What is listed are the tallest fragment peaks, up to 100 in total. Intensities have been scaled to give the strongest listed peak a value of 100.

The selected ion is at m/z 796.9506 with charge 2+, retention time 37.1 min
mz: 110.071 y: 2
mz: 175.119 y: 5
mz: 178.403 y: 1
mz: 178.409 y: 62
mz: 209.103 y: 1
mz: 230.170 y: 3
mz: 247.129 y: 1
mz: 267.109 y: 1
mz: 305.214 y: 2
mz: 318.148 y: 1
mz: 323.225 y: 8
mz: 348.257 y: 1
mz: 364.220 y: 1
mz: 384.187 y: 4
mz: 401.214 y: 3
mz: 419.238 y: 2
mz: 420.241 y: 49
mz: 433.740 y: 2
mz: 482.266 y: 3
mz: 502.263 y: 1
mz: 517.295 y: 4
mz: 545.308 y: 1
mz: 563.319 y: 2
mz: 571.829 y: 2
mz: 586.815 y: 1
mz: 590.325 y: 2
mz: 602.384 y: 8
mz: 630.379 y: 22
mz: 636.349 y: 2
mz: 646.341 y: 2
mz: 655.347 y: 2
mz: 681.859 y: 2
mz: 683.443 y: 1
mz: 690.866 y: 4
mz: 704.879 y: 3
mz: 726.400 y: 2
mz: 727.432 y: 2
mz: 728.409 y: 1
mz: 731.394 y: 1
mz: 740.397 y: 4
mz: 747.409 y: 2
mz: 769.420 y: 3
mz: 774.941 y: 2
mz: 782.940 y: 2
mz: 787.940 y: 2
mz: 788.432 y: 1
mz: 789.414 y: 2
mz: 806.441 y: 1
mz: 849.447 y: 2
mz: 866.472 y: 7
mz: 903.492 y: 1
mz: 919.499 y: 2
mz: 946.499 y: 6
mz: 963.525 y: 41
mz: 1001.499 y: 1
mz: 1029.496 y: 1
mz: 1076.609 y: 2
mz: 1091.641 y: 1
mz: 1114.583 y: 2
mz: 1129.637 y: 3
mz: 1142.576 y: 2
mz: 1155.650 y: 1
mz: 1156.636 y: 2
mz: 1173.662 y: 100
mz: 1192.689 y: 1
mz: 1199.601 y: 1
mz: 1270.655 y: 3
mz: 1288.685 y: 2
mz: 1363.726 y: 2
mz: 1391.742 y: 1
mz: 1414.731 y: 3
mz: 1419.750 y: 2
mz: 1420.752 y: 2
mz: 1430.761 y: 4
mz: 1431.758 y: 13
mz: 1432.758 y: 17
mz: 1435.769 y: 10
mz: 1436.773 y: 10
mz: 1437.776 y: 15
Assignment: (tmtpro)-DPLPPPGLTPER
P(correct): 99%
Alternative assignments: none in contention
Mods: a TMTpro tag on the N-terminus; Elemental formula: C66[13C]7H118N16[15N]2O21; Matched intensity: 56%; Bonds covered: 8 of 11; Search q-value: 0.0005; Protein's organism: Homo sapiens; Residues whose order the peaks leave open: P6-L8, P10-E11
Ions assigned: 175.119 y_1, 401.214 y_3, 502.263 y_4, 769.420 y_7, 866.472 y_8, 433.740 y_8++, 963.525 y_9, 482.266 y_9++, 1076.609 y_10, 1173.662 y_11, 420.241 b_1, 517.295 b_2, 630.379 b_3, 727.432 b_4, 1091.641 b_8, 1192.689 b_9, 384.187 y_3-NH3, 655.347 y_6-NH3, 849.447 y_8-NH3, 946.499 y_9-NH3, 1155.650 y_11-H2O, 1156.636 y_11-NH3, 602.384 a_3, 787.940 prec-H2O++, 788.432 prec-NH3++, 563.319 int PPPGLT, 305.214 whole tag

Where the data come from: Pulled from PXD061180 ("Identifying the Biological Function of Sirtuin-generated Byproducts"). Derived from Homo sapiens. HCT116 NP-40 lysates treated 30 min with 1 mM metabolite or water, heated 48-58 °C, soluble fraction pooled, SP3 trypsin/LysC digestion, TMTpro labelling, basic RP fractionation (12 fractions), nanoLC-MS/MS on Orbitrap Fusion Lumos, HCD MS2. Conditions of this sample: strain: HCT116; material: cell lysate; extract: soluble fraction after 48-58 °C heat gradient; multiplexed treatments: water control, O-acetyl-ADP-ribose, ADP-ribose, nicotinamide, NAD, AMP (1 mM each). Protease for the digest: trypsin. The instrument was Orbitrap Fusion Lumos, and the fragmentation method was HCD.